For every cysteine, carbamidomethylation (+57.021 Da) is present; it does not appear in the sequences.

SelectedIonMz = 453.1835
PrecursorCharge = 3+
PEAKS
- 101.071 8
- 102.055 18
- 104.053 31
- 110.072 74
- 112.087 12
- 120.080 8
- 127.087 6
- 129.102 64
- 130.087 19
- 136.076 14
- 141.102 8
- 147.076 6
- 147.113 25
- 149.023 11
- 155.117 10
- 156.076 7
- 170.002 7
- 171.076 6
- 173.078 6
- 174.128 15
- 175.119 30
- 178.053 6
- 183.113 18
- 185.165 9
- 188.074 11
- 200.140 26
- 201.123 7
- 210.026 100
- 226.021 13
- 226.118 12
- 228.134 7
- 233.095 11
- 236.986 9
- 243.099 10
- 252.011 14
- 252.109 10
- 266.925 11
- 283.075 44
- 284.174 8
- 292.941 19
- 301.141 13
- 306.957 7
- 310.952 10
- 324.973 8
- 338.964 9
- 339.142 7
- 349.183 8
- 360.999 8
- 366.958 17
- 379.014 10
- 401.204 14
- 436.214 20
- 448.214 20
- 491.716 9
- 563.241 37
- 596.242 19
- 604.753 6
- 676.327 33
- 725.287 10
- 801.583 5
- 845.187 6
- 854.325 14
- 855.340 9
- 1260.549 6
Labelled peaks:
mz,ion
175.119,y1 +R
349.183,y3 +SS
436.214,y4 +S
596.242,y5 +C
725.287,y6 +E
854.325,y7 +E
491.716,y8++ +K
233.095,a2
102.055,imm. E
104.053,imm. M
112.087,imm. R-NH3
Proposed peptides: {"MEDKEECSSSR": "almost certain, 99%"}
Modifications: only the fixed ones; Formula: C50H84N16O24S2; Precursor mass error: +0.1 ppm; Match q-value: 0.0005; From protein: Protein deacetylase HDAC6 (Hdac6, Q9Z2V5)

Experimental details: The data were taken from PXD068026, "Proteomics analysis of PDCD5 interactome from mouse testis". Derived from Mus musculus. Experimental condition: material: testis; genotype: wild type; extract: PDCD5 immunoprecipitate. Protease for the digest: trypsin. For these measurements the instrument was Q Exactive Plus. Multiply charged fragments may be listed at their singly charged m/z, since the data were charge-deconvoluted.